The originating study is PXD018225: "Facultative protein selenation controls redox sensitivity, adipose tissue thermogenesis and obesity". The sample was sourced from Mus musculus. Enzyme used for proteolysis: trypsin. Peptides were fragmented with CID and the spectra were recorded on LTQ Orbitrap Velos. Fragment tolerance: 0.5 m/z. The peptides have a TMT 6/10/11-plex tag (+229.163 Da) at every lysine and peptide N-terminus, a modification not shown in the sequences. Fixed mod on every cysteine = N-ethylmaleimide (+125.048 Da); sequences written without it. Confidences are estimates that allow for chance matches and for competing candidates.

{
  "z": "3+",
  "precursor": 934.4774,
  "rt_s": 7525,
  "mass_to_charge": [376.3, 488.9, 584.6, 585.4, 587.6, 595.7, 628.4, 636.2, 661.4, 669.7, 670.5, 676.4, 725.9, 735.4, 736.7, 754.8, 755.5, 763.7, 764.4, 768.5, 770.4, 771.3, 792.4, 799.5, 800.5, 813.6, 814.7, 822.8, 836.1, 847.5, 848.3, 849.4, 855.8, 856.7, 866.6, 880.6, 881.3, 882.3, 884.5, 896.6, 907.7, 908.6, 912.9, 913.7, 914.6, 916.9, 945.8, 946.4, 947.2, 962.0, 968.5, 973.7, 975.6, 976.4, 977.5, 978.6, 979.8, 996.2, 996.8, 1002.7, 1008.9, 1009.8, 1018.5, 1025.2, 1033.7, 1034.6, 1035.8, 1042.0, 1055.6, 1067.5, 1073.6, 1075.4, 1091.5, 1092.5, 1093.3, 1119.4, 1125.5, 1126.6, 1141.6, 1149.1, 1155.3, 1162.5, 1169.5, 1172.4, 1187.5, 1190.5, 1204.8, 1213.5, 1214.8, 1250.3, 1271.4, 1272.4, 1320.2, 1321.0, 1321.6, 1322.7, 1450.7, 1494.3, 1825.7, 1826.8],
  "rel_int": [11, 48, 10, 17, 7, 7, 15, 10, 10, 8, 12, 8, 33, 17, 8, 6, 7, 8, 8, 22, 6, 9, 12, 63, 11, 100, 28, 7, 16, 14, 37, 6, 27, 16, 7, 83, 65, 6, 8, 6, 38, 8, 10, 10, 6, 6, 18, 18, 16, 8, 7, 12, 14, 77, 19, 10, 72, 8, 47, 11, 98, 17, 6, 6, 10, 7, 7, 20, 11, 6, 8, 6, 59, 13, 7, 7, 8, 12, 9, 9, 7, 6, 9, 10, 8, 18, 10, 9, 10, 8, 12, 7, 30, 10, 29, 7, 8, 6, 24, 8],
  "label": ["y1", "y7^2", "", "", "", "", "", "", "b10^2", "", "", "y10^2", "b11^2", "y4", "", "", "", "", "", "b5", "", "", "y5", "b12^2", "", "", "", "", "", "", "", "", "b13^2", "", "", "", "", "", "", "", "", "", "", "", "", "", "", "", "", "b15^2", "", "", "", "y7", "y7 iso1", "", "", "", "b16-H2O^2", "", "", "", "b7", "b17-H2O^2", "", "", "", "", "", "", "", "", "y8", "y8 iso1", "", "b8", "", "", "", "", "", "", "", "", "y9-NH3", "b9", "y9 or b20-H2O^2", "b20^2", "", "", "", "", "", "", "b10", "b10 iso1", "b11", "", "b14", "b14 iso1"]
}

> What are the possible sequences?
VNPVEYSTAMEFLDPSGPMMK
Match probability: 99%
Alternative assignments: none in contention

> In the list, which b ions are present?
b5, b7, b8, b9, b10, b11, b12, b13, b14, b15 and b20.